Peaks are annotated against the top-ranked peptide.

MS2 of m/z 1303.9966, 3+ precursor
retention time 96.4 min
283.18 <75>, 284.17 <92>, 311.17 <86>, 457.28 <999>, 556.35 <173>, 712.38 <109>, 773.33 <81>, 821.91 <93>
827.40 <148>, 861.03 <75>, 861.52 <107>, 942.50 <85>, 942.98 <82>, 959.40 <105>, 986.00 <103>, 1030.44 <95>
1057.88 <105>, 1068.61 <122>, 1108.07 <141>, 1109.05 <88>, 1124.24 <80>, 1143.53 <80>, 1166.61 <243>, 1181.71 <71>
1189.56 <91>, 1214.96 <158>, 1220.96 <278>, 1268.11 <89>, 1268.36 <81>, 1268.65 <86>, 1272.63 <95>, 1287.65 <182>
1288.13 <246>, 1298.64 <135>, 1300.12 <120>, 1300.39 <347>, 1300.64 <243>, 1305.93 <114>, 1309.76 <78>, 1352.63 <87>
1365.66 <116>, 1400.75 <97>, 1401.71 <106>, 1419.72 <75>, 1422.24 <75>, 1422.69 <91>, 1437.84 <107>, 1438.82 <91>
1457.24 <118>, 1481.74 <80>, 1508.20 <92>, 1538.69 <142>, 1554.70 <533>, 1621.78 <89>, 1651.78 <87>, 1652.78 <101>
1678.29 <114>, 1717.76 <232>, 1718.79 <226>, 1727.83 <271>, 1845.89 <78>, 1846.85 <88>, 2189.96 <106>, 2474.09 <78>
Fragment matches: 457.28 y(5) | 556.35 y(6) | 827.40 b(8) | 1538.69 b(14) | 1068.61 y(11) | 712.38 b(7) | 1437.84 y(14) | 861.52 y(17)++ 13C | 2189.96 b(19) | 1652.78 b(15) 13C | 1189.56 b(11) | 1352.63 b(12) | 1651.78 b(15) | 311.17 internal-VPGG | 1309.76 y(13) | 861.03 y(17)++ | 1181.71 y(12)
What it could be: {"GGRIVNDDQSFYADIYMEDGLIKQIGDNLIVPGGVK": "90%"}
Mods: none
Elemental formula: C173H273N45O56S
Calculated mass: 3908.9619 Da
Backbone bonds with an ion: 13 of 35
Neutral mass: 3908.968 Da
Order not shown by the fragments: G1-D7, Q9-F11, A13-D14, Y16-D19, G20-I22, G26-I30, P32-K36

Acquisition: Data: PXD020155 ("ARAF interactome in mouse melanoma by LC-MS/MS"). Derived from Mus musculus. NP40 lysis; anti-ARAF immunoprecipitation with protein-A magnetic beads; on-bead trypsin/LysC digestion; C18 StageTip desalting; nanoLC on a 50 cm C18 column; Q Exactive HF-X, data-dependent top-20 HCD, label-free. Sample conditions: strain: NRAS-mutated mouse melanoma cells; material: cultured melanoma cells; medium: HAM F-12 with 10% fetal bovine serum; extract: anti-ARAF immunoprecipitation, on-bead tryptic digest. Enzymatic digestion was performed using trypsin. The instrument was Q Exactive HF-X, and the fragmentation method was HCD.